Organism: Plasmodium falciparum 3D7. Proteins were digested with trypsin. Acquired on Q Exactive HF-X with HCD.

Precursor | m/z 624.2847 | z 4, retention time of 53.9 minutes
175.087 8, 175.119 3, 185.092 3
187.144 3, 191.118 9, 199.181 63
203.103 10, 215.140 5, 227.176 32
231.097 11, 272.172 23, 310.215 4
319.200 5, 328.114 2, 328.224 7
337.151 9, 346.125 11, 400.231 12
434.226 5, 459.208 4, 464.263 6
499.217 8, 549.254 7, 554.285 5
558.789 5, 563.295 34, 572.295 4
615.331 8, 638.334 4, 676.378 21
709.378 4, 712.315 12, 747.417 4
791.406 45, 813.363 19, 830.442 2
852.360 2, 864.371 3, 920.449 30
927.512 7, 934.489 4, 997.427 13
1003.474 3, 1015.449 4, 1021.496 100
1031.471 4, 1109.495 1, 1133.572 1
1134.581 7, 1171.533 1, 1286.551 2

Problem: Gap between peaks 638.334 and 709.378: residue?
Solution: Peak-to-peak difference 71.044; matches alanine (A), residue mass 71.037.

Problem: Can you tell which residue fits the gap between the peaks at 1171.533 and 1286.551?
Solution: That is a gap of 115.018, so it matches aspartate (D) (residue mass 115.027).

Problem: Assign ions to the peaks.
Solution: a2 at 191.12, y3 at 319.20, y4 at 434.23, y8-H2O^2 at 499.22, y5 at 549.25, b5 at 638.33, b6 at 709.38, y6 at 712.32, y7 at 813.36, y8-H2O at 997.43, y8 at 1015.45, b10 at 1109.50, y10 at 1171.53, y11 at 1286.55

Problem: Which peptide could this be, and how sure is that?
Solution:
#1 AFKQYANDNGVDGVW[Oxidation]TYDDATK (prob. 90%)

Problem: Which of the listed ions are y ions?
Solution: y3, y4, y5, y6, y7, y8, y10 and y11.